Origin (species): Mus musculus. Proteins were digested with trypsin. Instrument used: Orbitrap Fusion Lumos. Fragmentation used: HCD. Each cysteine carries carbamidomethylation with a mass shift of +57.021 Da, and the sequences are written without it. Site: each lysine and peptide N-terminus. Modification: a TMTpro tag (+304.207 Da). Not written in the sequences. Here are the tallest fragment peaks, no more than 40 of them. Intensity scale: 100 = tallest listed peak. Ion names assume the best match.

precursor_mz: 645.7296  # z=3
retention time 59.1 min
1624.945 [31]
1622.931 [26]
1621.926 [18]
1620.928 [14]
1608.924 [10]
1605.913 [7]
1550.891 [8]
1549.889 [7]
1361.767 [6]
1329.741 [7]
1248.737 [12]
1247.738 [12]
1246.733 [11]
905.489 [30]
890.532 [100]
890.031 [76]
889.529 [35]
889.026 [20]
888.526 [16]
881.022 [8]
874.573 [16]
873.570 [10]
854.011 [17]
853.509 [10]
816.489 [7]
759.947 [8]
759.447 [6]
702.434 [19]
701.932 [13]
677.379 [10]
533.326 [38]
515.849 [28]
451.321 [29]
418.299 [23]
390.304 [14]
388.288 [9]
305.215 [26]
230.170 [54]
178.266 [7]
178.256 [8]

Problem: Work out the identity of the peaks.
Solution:
451.32,y1+ +K
515.85,y3++ +FK
701.93,y7++
759.45,y8++ +D
418.30,b1+ +I
533.33,b2+ +D
677.38,b4+ +GS
905.49,b6+ +LD
390.30,a1+
305.22,tag ion
702.43,y7++ iso1
759.95,y8++ iso1

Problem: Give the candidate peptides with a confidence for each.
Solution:
- IDGSLDFKK, probability 0.99

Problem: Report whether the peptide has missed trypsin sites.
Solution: Missed cleavage count: 1; located after K8.

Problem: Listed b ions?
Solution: b1, b2, b4 and b6.

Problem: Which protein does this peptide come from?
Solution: Fibrinogen gamma chain (Fgg, Q8VCM7), residues 223 to 231.

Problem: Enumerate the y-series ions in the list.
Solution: y1, y3, y7 and y8.